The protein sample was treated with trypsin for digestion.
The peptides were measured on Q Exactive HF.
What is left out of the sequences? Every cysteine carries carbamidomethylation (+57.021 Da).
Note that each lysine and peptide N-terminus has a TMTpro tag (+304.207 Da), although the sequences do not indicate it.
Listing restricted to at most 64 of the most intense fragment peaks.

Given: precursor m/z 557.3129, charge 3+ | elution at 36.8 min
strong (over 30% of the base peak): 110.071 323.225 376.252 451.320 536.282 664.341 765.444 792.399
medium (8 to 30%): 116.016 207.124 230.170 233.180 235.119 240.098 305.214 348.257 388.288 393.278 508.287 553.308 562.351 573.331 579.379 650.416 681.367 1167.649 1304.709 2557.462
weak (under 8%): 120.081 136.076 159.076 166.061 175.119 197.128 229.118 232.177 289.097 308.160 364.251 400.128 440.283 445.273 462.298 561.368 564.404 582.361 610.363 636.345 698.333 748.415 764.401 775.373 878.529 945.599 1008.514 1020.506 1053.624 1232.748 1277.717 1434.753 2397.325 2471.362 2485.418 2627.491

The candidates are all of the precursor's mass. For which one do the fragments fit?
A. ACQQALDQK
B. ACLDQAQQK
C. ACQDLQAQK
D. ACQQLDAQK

The answer is D. Ion types: b and y; matched: 7 for A, 5 for B, 7 for C and 10 for D.

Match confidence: very strong, 99%
Ion assignments: y1 (451.320) | b2 (536.282) | b1 (376.252) | b3 (664.341) | b4 (792.399) | y4 (765.444) | cleaved tag (305.214) | y2 (579.379) | y3 (650.416) | y2-NH3 (562.351) | a2 (508.287) | a1 (348.257) | a3 (636.345) | y2-H2O (561.368) | y5 (878.529) | b4-NH3 (775.373) | internal-CQ (289.097) | y4-NH3 (748.415) | a4 (764.401) | b6 (1020.506) | internal-LD (229.118)